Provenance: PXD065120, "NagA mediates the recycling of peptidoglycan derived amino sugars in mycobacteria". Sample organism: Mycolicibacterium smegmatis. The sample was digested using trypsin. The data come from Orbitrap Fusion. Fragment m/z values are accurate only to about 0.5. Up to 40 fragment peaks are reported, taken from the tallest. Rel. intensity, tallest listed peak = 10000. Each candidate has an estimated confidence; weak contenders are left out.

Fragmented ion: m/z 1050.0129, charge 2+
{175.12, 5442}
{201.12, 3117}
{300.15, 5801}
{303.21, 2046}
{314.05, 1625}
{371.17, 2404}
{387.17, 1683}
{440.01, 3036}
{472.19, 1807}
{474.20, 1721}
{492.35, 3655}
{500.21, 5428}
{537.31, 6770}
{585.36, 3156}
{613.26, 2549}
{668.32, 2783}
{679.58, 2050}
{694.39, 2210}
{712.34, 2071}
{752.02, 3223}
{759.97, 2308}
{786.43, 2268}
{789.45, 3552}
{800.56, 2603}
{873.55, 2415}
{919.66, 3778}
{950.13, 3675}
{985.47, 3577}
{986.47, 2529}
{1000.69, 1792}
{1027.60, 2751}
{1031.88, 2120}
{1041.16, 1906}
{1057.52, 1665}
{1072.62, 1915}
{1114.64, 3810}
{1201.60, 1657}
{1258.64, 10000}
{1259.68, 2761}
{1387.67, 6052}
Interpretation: AEIGELVEGSGGGSSTMPHKR (very strong)
Share of listed intensity explained: 65%; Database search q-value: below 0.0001; Protein match: 3-carboxy-cis,cis-muconate cycloisomerase (MSMEI_2541, I7G8W1); Species: Mycolicibacterium smegmatis; Residues the ladder does not order: A1-E2, G12-T16, P18-H19
Assignments:
{175.12, 5442} (y_1)
{201.12, 3117} (b_2)
{300.15, 5801} (unassigned)
{303.21, 2046} (y_2)
{314.05, 1625} (b_3)
{371.17, 2404} (b_4)
{387.17, 1683} (unassigned)
{440.01, 3036} (unassigned)
{472.19, 1807} (a_5)
{474.20, 1721} (unassigned)
{492.35, 3655} (unassigned)
{500.21, 5428} (b_5)
{537.31, 6770} (y_4)
{585.36, 3156} (a_6)
{613.26, 2549} (b_6)
{668.32, 2783} (y_5)
{679.58, 2050} (unassigned)
{694.39, 2210} (b_7-H2O)
{712.34, 2071} (b_7)
{752.02, 3223} (unassigned)
{759.97, 2308} (unassigned)
{786.43, 2268} (unassigned)
{789.45, 3552} (unassigned)
{800.56, 2603} (y_16 2+)
{873.55, 2415} (unassigned)
{919.66, 3778} (unassigned)
{950.13, 3675} (y_19 2+)
{985.47, 3577} (b_10)
{986.47, 2529} (b_10 13C)
{1000.69, 1792} (unassigned)
{1027.60, 2751} (unassigned)
{1031.88, 2120} (unassigned)
{1041.16, 1906} (parent-H2O 2+)
{1057.52, 1665} (y_10)
{1072.62, 1915} (unassigned)
{1114.64, 3810} (y_11)
{1201.60, 1657} (y_12)
{1258.64, 10000} (y_13)
{1259.68, 2761} (y_13 13C)
{1387.67, 6052} (y_14)